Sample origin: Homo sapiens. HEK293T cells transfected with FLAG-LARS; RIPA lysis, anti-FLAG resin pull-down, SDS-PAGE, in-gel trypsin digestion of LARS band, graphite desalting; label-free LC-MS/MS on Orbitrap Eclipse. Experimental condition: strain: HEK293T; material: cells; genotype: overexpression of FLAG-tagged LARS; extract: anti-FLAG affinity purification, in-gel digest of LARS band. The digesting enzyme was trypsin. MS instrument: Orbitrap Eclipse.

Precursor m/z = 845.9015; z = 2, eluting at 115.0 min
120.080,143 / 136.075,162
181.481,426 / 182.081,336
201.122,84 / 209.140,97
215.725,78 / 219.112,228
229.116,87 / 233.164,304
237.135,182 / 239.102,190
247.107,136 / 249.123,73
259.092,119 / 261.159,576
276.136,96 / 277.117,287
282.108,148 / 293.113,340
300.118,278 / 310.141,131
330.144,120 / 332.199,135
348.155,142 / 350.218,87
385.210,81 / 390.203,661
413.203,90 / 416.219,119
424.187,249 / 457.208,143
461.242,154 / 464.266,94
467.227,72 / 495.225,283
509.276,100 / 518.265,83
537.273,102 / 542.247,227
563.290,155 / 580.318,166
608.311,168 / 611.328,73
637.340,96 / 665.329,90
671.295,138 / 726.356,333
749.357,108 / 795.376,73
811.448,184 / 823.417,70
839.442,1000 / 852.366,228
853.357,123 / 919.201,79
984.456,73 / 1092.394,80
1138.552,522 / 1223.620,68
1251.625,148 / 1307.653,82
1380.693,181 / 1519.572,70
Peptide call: HVINFDLPSDIEEY
Confidence in the match: near certain
Elemental formula: C77H111N17O26; Monoisotopic mass: 1689.7886 Da; Precursor error: -0.1 ppm; Matched intensity: 41%; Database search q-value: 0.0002; Peptide ends: one end was not made by the enzyme; Order taken from the database: H1-V2, P8-D10
Interpreted peaks:
- 839.44: b7
- 1138.55: b10
- 293.11: y2-H2O
- 182.08: y1
- 726.36: b6
- 300.12: PSD internal
- 852.37: y7
- 542.25: PSDIE internal
- 811.45: a7
- 237.14: b2
- 1380.69: b12
- 136.08: Y immonium
- 282.11: PSD-H2O internal
- 1251.63: b11
- 120.08: F immonium
- 209.14: a2
- 464.27: b4
- 413.20: DLPS internal
- 350.22: b3
- 611.33: b5